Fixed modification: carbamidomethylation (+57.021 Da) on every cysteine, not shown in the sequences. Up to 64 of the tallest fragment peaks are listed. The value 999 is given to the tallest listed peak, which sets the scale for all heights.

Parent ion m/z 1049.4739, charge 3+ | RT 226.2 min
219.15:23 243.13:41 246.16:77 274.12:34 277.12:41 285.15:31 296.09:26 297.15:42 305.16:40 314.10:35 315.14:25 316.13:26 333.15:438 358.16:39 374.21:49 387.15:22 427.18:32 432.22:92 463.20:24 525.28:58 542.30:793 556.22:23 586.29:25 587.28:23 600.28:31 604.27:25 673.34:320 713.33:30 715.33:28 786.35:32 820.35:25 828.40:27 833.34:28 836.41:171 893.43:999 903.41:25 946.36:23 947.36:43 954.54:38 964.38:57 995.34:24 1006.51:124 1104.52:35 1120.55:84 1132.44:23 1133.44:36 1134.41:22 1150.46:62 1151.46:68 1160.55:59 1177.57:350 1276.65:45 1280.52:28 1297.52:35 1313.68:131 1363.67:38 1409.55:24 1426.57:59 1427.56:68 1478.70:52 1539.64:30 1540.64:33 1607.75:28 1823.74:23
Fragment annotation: y8 at 893.43, y5 at 542.30, b3 at 333.15, y11 at 1177.57, y7 at 836.41, y9 at 1006.51, b4 at 432.22, y10 at 1120.55, y2 at 246.16, b13 isotope at 1427.56, b11 isotope at 1151.46, b11 at 1150.46, y11-NH3 at 1160.55, b13 at 1426.57, y5-NH3 at 525.28, b10 at 964.38, y14 at 1478.70, y3 at 374.21, y12 at 1276.65, b10-NH3 at 947.36, int(PAQ) at 297.15, int(FE) at 277.12, int(EL) at 243.13, a3 at 305.16, int(LED) at 358.16, y13 at 1363.67, b11-NH3 at 1133.44, b12 at 1297.52, b14 isotope at 1540.64, int(GNI) at 285.15, b14 at 1539.64, y15 at 1607.75, b9 at 833.34, b3-NH3 at 316.13, b3-H2O at 315.14, b6 at 604.27, b13-NH3 at 1409.55, int(WFE) at 463.20, b11-H2O at 1132.44, b10-H2O at 946.36, int(VGDD) at 387.15
First choice: NAFVGDDGGMWFELEDSVGNIGFM[+15.9949]PAQAR
Chance of being right: 0.99
PTMs: oxidation on M24
Molecular formula: C138H200N36O45S2
Calculated mass: 3145.3910 Da
Share of listed intensity explained: 81%
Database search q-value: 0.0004
Residues the ladder does not order: N1-F3, G5-D6, D7-G9, F23-M24, P25-A26, A28-R29

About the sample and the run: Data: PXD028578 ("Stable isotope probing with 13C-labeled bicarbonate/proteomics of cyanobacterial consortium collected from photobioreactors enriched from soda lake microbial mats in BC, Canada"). organism=Phormidium sp. OSCR. Sample details: material: cell pellet; treatment: 13C-bicarbonate (2% 13C); setting: stirred photobioreactor, 16:8 h light:dark. Digestion protease: trypsin. The spectra come from Q Exactive, and fragmentation was by HCD.